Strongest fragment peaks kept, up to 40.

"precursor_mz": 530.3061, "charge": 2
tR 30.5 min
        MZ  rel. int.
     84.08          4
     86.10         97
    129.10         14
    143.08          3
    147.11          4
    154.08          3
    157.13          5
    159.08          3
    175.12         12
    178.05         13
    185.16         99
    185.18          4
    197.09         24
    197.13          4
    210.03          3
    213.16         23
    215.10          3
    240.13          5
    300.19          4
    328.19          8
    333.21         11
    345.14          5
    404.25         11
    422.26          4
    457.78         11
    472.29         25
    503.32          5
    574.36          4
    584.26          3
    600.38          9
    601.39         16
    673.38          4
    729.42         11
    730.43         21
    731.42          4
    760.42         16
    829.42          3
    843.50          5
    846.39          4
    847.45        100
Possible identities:
- VISGEAVASVK - very high, 99%
Chemical formula: C46H82N12O16; Monoisotopic mass: 1058.5972 Da; Precursor mass error: +0.4 ppm; Share of listed intensity explained: 66%; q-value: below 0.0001; Protein: Trehalose-phosphatase/glycoside hydrolase (RAM_44495, A0A9R0UDW9); Location: 362-372; Taxon: Amycolatopsis mediterranei; Precursor neutral mass: 1058.598 Da; Order not shown by the fragments: V1-I2, G4-E5, S9-V10
Peak assignments:
84.08: imm(K-NH3)
86.10: imm(L/I)
129.10: y1-H2O
147.11: y1
159.08: internal AS
185.16: a2
213.16: b2
300.19: b3
333.21: y3
345.14: internal SGEA
404.25: y4
503.32: y5
574.36: y6
760.42: y8
847.45: y9

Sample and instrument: This one is from Amycolatopsis mediterranei S699. Enzyme: trypsin. The instrument was Q Exactive.